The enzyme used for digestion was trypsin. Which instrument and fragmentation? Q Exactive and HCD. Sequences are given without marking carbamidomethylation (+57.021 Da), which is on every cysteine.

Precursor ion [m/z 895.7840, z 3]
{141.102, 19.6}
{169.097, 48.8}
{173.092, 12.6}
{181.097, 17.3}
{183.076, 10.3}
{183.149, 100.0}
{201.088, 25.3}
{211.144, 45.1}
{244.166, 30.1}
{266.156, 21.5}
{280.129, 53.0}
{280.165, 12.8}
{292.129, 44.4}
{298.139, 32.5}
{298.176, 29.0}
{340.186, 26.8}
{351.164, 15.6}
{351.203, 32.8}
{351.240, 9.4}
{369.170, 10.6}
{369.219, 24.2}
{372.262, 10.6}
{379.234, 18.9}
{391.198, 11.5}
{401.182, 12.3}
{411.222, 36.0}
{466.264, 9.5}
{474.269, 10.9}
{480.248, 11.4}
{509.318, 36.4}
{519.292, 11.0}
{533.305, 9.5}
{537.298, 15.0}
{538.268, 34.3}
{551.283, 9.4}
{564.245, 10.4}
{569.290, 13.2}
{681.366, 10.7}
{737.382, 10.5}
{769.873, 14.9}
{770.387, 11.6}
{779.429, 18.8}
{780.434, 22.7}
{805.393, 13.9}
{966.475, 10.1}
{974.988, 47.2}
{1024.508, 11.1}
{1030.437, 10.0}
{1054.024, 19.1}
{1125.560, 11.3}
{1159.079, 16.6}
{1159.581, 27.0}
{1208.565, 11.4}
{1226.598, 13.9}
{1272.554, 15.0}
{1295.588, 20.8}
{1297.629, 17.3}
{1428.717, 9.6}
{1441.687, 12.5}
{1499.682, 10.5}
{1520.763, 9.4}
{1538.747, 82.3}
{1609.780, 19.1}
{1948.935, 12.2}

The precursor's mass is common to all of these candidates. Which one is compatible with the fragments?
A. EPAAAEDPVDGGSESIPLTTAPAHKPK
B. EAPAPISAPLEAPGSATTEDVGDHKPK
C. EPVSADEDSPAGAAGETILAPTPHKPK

Answer: B
b and y ions with a match: 6 for A, 22 for B and 3 for C.

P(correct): 0.99
Matched peaks: internal AP-CO at 141.102 | internal AP at 169.097 | a2 at 173.092 | b2-H2O at 183.076 | internal PI-CO at 183.149 | b2 at 201.088 | internal PI at 211.144 | y2 at 244.166 | b3-H2O at 280.129 | internal PIS-H2O at 280.165 | b3 at 298.139 | internal PIS at 298.176 | internal PLE at 340.186 | b4-H2O at 351.164 | b4 at 369.170 | y3 at 372.262 | internal PAPI at 379.234 | internal APLE at 411.222 | internal PAPIS at 466.264 | y4 at 509.318 | internal PAPISA at 537.298 | y6 at 681.366 | b8 at 737.382 | y15²⁺ at 769.873 | y7 at 780.434 | y16²⁺ at 805.393 | y19-NH3²⁺ at 966.475 | y19²⁺ at 974.988 | y9 at 1024.508 | y21²⁺ at 1054.024 | y10 at 1125.560 | y23²⁺ at 1159.079 | y23²⁺+i at 1159.581 | y11 at 1226.598 | y12 at 1297.629 | y14 at 1441.687 | y15-H2O at 1520.763 | y15 at 1538.747 | y16 at 1609.780 | y19 at 1948.935